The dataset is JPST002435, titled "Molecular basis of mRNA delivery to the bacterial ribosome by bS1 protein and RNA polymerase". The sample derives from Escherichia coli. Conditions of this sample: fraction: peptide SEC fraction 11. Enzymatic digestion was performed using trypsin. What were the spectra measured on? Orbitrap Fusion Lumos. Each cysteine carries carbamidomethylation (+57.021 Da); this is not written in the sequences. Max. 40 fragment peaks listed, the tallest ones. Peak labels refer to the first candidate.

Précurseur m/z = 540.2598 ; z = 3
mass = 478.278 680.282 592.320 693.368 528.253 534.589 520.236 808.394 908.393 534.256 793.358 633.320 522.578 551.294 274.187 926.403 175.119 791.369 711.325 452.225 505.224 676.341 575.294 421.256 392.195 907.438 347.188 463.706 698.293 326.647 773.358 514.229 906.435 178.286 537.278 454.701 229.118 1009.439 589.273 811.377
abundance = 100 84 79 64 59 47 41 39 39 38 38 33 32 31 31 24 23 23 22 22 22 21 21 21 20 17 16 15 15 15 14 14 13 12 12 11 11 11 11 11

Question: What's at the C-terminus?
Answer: R (arginine).

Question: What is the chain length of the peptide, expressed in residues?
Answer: It has 14 residues.

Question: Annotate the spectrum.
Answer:
- 175.119: y1
- 274.187: y2
- 421.256: y3
- 478.278: y4
- 592.320: y5
- 693.368: y6
- 347.188: y6²⁺
- 808.394: y7
- 698.293: b6
- 811.377: b7
- 926.403: b8
- 463.706: b8²⁺
- 514.229: b9²⁺
- 575.294: y5-NH3
- 676.341: y6-NH3
- 791.369: y7-NH3
- 680.282: b6-H2O
- 908.393: b8-H2O
- 454.701: b8-H2O²⁺
- 1009.439: b9-H2O
- 505.224: b9-H2O²⁺
- 534.256: prec-H2O³⁺
- 534.589: prec-NH3³⁺
- 229.118: int LD

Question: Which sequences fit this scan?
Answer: EGIHTCLDTNGFVR
Chance of being right: 0.99

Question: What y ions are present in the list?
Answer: y1, y2, y3, y4, y5, y6 and y7.